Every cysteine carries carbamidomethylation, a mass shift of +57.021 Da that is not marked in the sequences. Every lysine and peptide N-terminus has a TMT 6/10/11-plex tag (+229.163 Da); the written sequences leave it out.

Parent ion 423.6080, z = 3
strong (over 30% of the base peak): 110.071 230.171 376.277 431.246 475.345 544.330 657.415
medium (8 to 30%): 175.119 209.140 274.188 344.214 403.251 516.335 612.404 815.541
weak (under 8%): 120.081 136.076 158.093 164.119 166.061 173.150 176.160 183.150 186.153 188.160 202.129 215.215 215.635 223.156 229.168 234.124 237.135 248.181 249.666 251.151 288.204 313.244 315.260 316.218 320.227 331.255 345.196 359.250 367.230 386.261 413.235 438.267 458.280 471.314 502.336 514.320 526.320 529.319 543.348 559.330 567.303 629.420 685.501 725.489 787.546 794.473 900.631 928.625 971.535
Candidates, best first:
1. NSILHVK, confident
Molecular formula: C52[13C]8H103N13[15N]2O14
Calculated monoisotopic mass: 1267.8018 Da
Share of listed intensity explained: 80%
Cleavages seen: 6 of 6
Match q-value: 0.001
Protein match: G-protein coupled receptor 161 (GPR161, Q8N6U8)
Position in protein: 446-452
Residues the ladder does not order: none
Interpreted peaks: 376.277 [y1], 475.345 [y2], 612.404 [y3], 725.489 [y4], 344.214 [b1], 431.246 [b2], 544.330 [b3], 657.415 [b4], 794.473 [b5], 359.250 [y1-NH3], 413.235 [b2-H2O], 526.320 [b3-H2O], 438.267 [b6-H2O^2], 316.218 [a1], 403.251 [a2], 516.335 [a3], 629.420 [a4], 209.140 [int HV-CO], 223.156 [int LH-CO], 237.135 [int HV], 251.151 [int LH], 110.071 [immonium H], 230.171 [tag ion]

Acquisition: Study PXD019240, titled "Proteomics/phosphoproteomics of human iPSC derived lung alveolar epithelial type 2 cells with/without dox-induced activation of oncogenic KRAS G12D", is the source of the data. Material from Homo sapiens was analysed. Sample conditions: strain: iPSC line with NKX2-1 GFP and SFTPC tdTomato reporters; material: iPSC-derived alveolar epithelial type 2 cells; genotype: doxycycline-inducible KRAS G12D in AAVS1; extract: whole proteome; tmt mix: doxycycline vs vehicle. The protease used was trypsin. Mass spectrometer: Q Exactive HF-X. Note that fragments of known charge are reported as if singly charged.